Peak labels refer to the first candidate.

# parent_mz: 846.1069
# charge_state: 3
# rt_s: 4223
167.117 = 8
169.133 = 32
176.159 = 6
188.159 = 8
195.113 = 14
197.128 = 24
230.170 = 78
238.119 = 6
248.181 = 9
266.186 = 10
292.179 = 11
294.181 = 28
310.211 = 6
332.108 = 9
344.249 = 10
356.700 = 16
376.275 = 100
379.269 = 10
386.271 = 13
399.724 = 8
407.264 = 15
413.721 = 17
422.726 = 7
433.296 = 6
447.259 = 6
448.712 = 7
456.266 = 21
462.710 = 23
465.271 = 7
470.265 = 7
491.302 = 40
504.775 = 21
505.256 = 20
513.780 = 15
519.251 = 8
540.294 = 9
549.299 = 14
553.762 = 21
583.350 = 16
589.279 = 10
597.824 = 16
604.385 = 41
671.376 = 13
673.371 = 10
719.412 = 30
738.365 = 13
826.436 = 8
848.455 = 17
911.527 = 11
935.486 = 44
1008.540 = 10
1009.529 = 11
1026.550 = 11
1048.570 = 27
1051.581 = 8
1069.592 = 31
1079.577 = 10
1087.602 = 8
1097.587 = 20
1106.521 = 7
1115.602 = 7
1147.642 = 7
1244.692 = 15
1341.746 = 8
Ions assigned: 167.12 -> PP-CO internal, 169.13 -> PV-CO internal, 195.11 -> PP internal, 197.13 -> PV internal, 230.17 -> cleaved tag, 292.18 -> b3-H3PO4++, 294.18 -> y3-NH3++, 310.21 -> PVL internal, 332.11 -> SED internal, 356.70 -> b4-H3PO4++, 376.28 -> y1, 386.27 -> b1, 407.26 -> PPVL internal, 413.72 -> b5-H3PO4++, 462.71 -> b5++, 470.27 -> b6-H3PO4++, 491.30 -> y2, 513.78 -> b7-H3PO4++, 519.25 -> b6++, 549.30 -> b8-H3PO4++, 553.76 -> b7-H2O++, 583.35 -> b3-H3PO4, 589.28 -> b8-H2O++, 597.82 -> b9-H3PO4++, 604.39 -> y3, 671.38 -> y10++, 719.41 -> y4, 826.44 -> b5-H3PO4, 848.46 -> y5, 935.49 -> y6, 1026.55 -> b7-H3PO4, 1048.57 -> y7, 1097.59 -> b8-H3PO4, 1106.52 -> b7-H2O, 1147.64 -> y8, 1244.69 -> y9, 1341.75 -> y10
Candidate sequences:
1) [TMT6plex]-RQS[Phospho]ENISAPPVLSEDIDK[TMT6plex] | 99%
Formula: C100[13C]8H181N26[15N]2O39P
Monoisotopic mass: 2535.2987 Da
Precursor error: +0.1 ppm
Precursor neutral mass: 2535.299 Da

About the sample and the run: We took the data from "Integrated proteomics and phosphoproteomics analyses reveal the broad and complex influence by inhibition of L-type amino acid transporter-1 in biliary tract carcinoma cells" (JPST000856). The specimen is from Homo sapiens. Sample details: strain: KKU-213; material: biliary tract cancer cells; extract: IMAC phosphopeptide enrichment. Digestion of the proteins employed trypsin. The instrument used was Q Exactive.